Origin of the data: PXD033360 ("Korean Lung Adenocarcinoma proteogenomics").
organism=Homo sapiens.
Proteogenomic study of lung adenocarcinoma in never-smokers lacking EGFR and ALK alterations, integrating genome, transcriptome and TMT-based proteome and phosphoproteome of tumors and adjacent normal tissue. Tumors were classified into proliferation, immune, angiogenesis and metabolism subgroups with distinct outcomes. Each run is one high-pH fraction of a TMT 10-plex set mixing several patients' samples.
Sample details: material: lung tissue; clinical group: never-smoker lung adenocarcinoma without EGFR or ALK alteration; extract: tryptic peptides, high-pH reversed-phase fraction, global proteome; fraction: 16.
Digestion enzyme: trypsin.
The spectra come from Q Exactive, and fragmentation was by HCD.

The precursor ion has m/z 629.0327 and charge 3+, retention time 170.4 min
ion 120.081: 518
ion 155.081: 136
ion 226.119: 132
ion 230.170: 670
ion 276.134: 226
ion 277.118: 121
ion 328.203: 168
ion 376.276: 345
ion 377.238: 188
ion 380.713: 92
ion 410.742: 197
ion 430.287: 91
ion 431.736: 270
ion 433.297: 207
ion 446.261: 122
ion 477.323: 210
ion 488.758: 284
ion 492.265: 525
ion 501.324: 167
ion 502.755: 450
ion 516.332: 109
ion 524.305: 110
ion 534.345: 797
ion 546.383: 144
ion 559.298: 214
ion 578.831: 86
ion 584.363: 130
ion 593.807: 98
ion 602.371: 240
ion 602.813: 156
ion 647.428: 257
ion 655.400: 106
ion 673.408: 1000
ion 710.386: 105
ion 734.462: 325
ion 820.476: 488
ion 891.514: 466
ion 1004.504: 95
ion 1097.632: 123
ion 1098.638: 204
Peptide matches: {"[TMT6plex]-SIATAFAM[Oxidation]LSLGTK[TMT6plex]": "99%"}
Modified residues: a TMT 6/10/11-plex tag on the N-terminus, oxidation on M8 and a TMT 6/10/11-plex tag on K14 | Elemental formula: C79[13C]8H147N17[15N]2O24S | Calculated monoisotopic mass: 1884.0796 Da | Mass error: -1.8 ppm | Share of listed intensity explained: 58% | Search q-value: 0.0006 | Source protein: Alpha-1-antitrypsin (SERPINA1, P01009) | Taxon: Homo sapiens | Precursor neutral mass: 1884.076 Da | Cleavage: one end was not made by the enzyme
Peak assignments: 120.08 -> imm F, 230.17 -> whole tag, 376.28 -> y1, 430.29 -> b2, 477.32 -> y2, 501.32 -> b3, 516.33 -> y3-H2O, 524.31 -> y8-H2O^2+, 534.35 -> y3, 584.36 -> b4-H2O, 602.37 -> b4, 647.43 -> y4, 655.40 -> b5-H2O, 673.41 -> b5, 734.46 -> y5, 820.48 -> b6, 891.51 -> b7